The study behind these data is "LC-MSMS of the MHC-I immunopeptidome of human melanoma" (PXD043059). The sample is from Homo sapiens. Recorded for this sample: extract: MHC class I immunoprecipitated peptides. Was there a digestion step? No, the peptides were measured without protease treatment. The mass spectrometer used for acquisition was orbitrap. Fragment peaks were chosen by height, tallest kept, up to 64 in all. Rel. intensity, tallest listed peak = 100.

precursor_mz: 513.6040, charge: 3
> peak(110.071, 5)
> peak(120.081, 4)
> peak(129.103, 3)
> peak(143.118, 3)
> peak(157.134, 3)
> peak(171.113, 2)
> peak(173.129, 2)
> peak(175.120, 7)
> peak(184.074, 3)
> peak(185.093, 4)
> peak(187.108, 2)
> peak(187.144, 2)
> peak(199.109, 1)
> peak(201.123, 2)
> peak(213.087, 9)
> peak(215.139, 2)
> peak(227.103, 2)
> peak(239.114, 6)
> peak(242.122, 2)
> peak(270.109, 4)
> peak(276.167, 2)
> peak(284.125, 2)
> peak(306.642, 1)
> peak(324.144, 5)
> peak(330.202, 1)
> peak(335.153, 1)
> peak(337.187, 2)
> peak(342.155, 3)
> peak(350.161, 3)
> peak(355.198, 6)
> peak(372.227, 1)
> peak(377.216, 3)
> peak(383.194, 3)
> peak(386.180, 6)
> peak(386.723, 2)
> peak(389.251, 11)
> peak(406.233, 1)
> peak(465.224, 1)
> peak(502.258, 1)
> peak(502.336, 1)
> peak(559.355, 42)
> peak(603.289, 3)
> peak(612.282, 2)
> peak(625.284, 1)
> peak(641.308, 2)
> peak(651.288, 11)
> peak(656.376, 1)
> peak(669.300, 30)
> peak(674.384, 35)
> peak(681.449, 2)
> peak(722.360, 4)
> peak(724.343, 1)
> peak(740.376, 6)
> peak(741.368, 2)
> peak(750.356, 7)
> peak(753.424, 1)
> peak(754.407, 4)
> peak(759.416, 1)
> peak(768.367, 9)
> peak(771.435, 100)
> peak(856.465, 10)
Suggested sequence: HTFPEGVPDGILTR 0.99
Mods: none
Theoretical neutral mass: 1537.7889 Da
Precursor error: +0.8 ppm
Bonds covered: 12 of 13
Protein's organism: Homo sapiens
Precursor neutral mass: 1537.790 Da
Order not shown by the fragments: H1-T2
Ion assignments: 110.071 (H immonium) | 120.081 (F immonium) | 143.118 (int. GI-CO) | 171.113 (int. GI) | 175.120 (y1) | 185.093 (int. PD-CO) | 187.144 (int. LT-CO) | 199.109 (int. PE-CO) | 213.087 (int. PD) | 215.139 (int. LT) | 227.103 (int. PE) | 239.114 (b2) | 242.122 (b4++) | 270.109 (int. PDG) | 276.167 (y2) | 284.125 (int. PEG) | 306.642 (b5++) | 335.153 (b6++) | 372.227 (y3-NH3) | 377.216 (y7-H2O++) | 383.194 (int. PEGV) | 386.180 (b3) | 389.251 (y3) | 465.224 (b4-H2O) | 502.336 (y4) | 559.355 (y5) | 612.282 (b5) | 641.308 (a6) | 651.288 (b6-H2O) | 656.376 (y6-H2O) | 669.300 (b6) | 674.384 (y6) | 740.376 (a7) | 750.356 (b7-H2O) | 753.424 (y7-H2O) | 754.407 (y7-NH3) | 768.367 (b7) | 771.435 (y7)